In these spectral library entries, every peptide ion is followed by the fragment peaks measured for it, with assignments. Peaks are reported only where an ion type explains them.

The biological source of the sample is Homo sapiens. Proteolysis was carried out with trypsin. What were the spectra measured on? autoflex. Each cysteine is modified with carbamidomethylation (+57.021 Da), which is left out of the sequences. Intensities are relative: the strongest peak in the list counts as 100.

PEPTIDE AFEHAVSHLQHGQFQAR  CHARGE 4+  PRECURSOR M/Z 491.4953
267.1067 | 12 = internal EH
338.1794 | 10 = internal SHL
374.2086 | 16 = y3
422.2112 | 14 = y7++
466.2360 | 12 = internal SHLQ
485.2119 | 8 = b4
487.2350 | 10 = prec-NH3++++
521.2792 | 41 = y4
539.2717 | 20 = y14+++
556.2443 | 11 = b5
631.3190 | 9 = y16+++
632.3177 | 17 = y5-NH3
649.3391 | 22 = y5
654.8289 | 15 = y11++
655.3190 | 23 = b6
689.3286 | 24 = y6-NH3
704.3513 | 11 = y12++
706.3624 | 100 = y6
731.3824 | 8 = y13-NH3++
739.8748 | 31 = y13++
826.3918 | 14 = y7-NH3
843.4174 | 66 = y7
954.4464 | 14 = y8-NH3
971.4814 | 9 = y8
Match probability: 99%